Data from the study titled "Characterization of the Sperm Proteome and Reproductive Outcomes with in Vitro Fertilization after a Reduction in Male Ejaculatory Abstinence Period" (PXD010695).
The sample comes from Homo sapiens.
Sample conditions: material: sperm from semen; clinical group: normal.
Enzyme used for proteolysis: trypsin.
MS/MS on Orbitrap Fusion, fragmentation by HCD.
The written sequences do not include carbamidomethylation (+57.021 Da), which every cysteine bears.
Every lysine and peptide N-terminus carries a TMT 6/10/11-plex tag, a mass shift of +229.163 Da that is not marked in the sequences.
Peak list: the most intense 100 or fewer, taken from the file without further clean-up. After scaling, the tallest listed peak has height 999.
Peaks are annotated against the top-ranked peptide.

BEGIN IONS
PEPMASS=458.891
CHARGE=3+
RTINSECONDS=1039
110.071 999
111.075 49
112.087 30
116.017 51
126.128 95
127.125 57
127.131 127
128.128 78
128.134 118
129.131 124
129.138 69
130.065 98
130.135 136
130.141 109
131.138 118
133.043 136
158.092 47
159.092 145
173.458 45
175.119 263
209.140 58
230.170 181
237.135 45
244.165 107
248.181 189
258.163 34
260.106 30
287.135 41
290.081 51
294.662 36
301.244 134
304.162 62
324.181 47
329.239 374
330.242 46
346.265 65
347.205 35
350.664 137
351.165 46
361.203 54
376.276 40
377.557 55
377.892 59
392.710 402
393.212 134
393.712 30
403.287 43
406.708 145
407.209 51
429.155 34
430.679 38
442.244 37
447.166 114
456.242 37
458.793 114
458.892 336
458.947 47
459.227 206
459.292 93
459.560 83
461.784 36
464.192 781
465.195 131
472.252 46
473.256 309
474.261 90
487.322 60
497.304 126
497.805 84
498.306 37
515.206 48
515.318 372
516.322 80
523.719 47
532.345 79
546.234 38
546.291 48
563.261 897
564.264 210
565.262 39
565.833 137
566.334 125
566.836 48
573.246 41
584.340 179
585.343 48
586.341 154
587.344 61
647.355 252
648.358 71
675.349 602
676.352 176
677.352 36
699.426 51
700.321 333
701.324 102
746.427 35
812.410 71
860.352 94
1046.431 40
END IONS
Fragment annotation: H immonium (110.071); H immonium+i (111.075); R-NH3 immonium (112.087); reporter (126.128); reporter (127.125); reporter (127.131); reporter (128.128); reporter (128.134); reporter (129.131); reporter (129.138); reporter (130.135); reporter (130.141); reporter (131.138); C(cam) immonium (133.043); y1-NH3 (158.092); W immonium (159.092); y1 (175.119); internal HV-CO (209.140); tag ion (230.170); internal HV (237.135); internal VC (260.106); y2-NH3 (287.135); internal CE (290.081); a1 (301.244); y2 (304.162); b1 (329.239); b1+i (330.242); y5²⁺ (350.664); y5²⁺+i (351.165); b4²⁺ (406.708); b4²⁺+i (407.209); y6²⁺ (430.679); y3-NH3 (447.166); b5²⁺ (456.242); precursor³⁺ (458.892); precursor³⁺+i (459.227); precursor³⁺+2i (459.560); y3 (464.192); y3+i (465.195); a2 (487.322); b2-H2O (497.304); b2-H2O+i (498.306); y7-NH3²⁺ (515.206); b2 (515.318); b2+i (516.322); y7²⁺ (523.719); y4-NH3 (546.234); y4 (563.261); y4+i (564.264); y4+2i (565.262); a3 (647.355); a3+i (648.358); b3 (675.349); b3+i (676.352); b3+2i (677.352); y5 (700.321); y5+i (701.324); b4 (812.410); y6 (860.352); y7 (1046.431)
Proposed sequence: VWCHVCER
Match confidence: secure
Also possible: none close
PTMs: only the fixed ones | Elemental formula: C56[13C]4H92N17[15N]O15S2 | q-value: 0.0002 | From protein: Lymphocyte antigen 6K (LY6K, Q17RY6) | Position in protein: 41-48 | Taxon: Homo sapiens | Stretches of unproven order: none